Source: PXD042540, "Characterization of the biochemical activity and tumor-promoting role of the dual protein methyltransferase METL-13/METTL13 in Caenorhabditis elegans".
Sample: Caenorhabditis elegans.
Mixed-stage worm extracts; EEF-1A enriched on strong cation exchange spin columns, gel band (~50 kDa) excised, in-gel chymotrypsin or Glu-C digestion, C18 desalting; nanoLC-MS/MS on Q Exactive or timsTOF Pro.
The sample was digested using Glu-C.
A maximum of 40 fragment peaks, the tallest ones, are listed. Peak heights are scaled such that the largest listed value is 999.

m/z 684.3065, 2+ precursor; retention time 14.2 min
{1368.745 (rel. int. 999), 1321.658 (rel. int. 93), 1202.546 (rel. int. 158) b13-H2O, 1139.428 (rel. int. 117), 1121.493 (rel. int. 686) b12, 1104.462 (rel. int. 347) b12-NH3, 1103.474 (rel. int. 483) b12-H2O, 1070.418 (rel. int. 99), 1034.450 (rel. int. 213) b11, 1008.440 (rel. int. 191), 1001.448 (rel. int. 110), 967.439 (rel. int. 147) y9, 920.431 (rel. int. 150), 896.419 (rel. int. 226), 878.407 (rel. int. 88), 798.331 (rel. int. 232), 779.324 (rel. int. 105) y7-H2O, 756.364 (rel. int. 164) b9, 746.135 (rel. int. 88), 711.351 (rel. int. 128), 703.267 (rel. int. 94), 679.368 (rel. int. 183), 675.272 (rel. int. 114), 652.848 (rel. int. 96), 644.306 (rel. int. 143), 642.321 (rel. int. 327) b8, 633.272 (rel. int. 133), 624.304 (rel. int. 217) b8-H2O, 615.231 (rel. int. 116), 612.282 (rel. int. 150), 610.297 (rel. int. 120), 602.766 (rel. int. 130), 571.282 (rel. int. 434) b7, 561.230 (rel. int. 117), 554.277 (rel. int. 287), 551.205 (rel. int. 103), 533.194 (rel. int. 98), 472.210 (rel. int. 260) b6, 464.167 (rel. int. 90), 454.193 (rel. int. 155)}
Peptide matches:
1. SAGGQAVANYDSVE	0.99
Modifications: none
Chemical formula: C56H86N16O24
Matched intensity: 43%
Taxon: Caenorhabditis elegans
Precursor neutral mass: 1366.598 Da
Specificity: one end was not made by the enzyme
Residues whose order the peaks leave open: S1-Q5, Y10-D11, V13-E14